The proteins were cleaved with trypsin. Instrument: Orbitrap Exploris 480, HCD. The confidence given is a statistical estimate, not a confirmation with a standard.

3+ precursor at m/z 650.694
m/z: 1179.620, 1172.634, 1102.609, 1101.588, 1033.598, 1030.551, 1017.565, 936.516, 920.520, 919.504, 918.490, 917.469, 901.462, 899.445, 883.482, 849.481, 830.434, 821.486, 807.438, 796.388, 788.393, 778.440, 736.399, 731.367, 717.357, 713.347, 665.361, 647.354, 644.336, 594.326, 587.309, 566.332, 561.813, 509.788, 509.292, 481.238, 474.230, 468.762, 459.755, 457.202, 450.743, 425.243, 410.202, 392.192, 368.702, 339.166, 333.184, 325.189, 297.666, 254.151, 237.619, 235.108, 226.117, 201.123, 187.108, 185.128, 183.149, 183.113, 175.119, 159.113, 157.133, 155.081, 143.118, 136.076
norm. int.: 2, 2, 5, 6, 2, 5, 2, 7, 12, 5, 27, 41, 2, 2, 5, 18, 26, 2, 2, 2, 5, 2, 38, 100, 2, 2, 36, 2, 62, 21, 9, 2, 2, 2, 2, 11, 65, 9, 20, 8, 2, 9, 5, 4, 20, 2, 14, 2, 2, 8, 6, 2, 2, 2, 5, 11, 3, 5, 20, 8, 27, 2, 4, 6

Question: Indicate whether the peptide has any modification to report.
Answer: No, none.

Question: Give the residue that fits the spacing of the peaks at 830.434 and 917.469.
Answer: Difference 87.035, in line with serine (S) (residue mass 87.032).

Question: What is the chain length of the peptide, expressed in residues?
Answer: Number of residues: 21.

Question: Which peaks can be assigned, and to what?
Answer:
m/z 155.081: internal-PG
m/z 157.133: a2
m/z 159.113: internal-SV-CO
m/z 175.119: y1
m/z 183.113: internal-LS-H2O
m/z 185.128: b2
m/z 187.108: internal-SV
m/z 201.123: internal-LS
m/z 237.619: y4 2+
m/z 339.166: internal-PGPS
m/z 410.202: internal-PGPSA
m/z 457.202: y4-NH3
m/z 474.230: y4
m/z 481.238: internal-PGPSAA
m/z 566.332: a7
m/z 587.309: y5
m/z 594.326: b7
m/z 644.336: y6
m/z 647.354: b8-H2O
m/z 665.361: b8
m/z 731.367: y7
m/z 778.440: b9
m/z 821.486: a10
m/z 830.434: y8
m/z 849.481: b10
m/z 883.482: y19 2+
m/z 917.469: y9
m/z 920.520: b11
m/z 1030.551: y10
m/z 1033.598: b12
m/z 1101.588: y11
m/z 1172.634: y12

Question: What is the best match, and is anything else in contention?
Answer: {"ALPGPSAALAALSVSGLPSDR": "high, 99%"}

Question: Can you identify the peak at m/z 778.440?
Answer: m/z 778.440 is b9: the first 9 residues (ALPGPSAAL), charge 1+.

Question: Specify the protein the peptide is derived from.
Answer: Ribosomal RNA small subunit methyltransferase I (rsmI, A1B930), residues 135 to 155.